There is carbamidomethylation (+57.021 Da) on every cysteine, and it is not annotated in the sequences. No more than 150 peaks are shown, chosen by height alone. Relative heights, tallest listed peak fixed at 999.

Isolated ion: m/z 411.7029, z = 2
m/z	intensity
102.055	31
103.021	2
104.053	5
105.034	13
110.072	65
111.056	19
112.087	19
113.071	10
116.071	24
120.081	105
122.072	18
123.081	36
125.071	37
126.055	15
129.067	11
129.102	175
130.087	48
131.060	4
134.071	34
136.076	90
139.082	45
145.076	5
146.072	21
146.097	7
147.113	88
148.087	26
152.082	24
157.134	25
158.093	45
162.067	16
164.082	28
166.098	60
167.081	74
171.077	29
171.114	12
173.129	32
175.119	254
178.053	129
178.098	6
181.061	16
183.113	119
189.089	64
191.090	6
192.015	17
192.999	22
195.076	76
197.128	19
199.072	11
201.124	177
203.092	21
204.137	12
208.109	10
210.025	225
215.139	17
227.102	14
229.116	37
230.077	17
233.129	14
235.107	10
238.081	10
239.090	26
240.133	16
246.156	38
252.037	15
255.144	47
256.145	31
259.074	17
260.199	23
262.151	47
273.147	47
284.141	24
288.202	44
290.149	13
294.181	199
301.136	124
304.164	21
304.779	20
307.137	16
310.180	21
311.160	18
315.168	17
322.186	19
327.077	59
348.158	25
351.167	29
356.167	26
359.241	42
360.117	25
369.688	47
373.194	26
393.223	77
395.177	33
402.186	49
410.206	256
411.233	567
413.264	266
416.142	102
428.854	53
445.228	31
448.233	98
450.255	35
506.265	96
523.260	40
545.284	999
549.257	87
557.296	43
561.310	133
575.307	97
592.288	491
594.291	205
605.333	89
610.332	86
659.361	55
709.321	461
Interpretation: LDANDFK (95%)
PTMs: none; Calculated mass: 821.3919 Da; Mass error: -0.8 ppm; Backbone bonds with an ion: 5 of 6; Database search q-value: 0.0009; From protein: EF-hand domain-containing protein (CHLRE_17g704600v5, A8IPT6); Location: 196-202; Precursor neutral mass: 821.391 Da; Order taken from the database: N4-D5
Fragment matches: 120.081: imm(F), 129.102: y1-18, 130.087: y1-17, 147.113: y1, 201.124: a2, 229.116: b2, 294.181: y2, 523.260: y4, 594.291: y5, 709.321: y6

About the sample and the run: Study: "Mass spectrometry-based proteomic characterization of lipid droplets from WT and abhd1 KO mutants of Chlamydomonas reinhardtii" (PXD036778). In terms of species, the sample is from Chlamydomonas reinhardtii. Lipid droplets were isolated from nitrogen-starved Chlamydomonas reinhardtii wild type and two abhd1 insertional knockout mutants. Label-free proteomics compares the LD protein composition between the mutants and wild type, with three replicates each. Recorded for this sample: material: isolated lipid droplets; treatment: nitrogen starvation; genotype: abhd1-2 knockout. enzyme=trypsin. The mass spectrometer was Q Exactive HF.